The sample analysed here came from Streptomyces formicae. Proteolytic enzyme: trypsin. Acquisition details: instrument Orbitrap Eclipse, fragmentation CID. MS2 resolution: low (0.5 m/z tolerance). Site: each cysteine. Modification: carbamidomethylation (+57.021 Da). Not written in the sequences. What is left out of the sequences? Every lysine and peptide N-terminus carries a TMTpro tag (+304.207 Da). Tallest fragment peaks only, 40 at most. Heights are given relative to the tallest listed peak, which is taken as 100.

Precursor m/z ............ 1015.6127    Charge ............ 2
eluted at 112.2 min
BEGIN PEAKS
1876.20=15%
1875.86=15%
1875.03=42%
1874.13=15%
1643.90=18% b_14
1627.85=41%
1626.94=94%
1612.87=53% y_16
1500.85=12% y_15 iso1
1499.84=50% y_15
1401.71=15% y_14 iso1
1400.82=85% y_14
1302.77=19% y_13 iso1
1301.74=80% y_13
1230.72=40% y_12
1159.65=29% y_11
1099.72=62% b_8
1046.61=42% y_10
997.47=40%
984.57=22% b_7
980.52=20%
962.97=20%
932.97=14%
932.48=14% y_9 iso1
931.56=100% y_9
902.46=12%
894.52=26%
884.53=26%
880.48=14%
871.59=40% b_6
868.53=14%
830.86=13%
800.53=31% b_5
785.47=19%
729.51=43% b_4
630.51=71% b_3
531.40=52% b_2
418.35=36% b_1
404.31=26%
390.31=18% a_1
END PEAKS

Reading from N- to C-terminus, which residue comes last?
Arginine (R).

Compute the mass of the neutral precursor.
2029.211 Da [(m/z − 1.00728) × 2].

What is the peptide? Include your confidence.
LLVVAAIDGSALTDVLR
Chance of being right: 0.99

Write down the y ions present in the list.
y9, y10, y11, y12, y13, y14, y15 and y16.